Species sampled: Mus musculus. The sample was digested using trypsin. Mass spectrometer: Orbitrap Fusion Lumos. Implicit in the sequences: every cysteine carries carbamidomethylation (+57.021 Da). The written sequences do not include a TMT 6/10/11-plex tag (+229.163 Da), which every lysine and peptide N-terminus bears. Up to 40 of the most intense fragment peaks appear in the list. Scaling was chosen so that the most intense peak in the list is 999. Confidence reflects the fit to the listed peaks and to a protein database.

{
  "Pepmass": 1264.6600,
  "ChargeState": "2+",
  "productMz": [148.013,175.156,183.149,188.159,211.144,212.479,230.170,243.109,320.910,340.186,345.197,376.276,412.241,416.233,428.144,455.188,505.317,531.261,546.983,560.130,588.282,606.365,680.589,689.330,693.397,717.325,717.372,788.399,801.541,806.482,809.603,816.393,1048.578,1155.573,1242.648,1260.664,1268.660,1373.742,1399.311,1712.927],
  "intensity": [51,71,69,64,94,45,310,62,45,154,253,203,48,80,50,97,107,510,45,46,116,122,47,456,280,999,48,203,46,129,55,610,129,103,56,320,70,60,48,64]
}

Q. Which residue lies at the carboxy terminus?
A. K, lysine.

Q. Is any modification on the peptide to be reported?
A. No, none.

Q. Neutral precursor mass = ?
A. The value is 2527.305 Da, the product of (m/z − 1.00728) and 2.

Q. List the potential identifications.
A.
1. DADGEVPLEIPDNQLSTEK: 99%

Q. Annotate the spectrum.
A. 183.149 [int. PL-CO] | 211.144 [int. PL] | 230.170 [intact tag] | 243.109 [int. NQ] | 340.186 [int. PLE] | 345.197 [b1] | 376.276 [y1] | 416.233 [b2] | 455.188 [int. PDNQ] | 505.317 [y2] | 531.261 [b3] | 588.282 [b4] | 606.365 [y3] | 689.330 [a5] | 693.397 [y4] | 717.325 [b5] | 788.399 [a6] | 806.482 [y5] | 816.393 [b6] | 1048.578 [y7] | 1155.573 [b9] | 1242.648 [y9-H2O] | 1260.664 [y9] | 1268.660 [b10] | 1373.742 [y10] | 1712.927 [y13]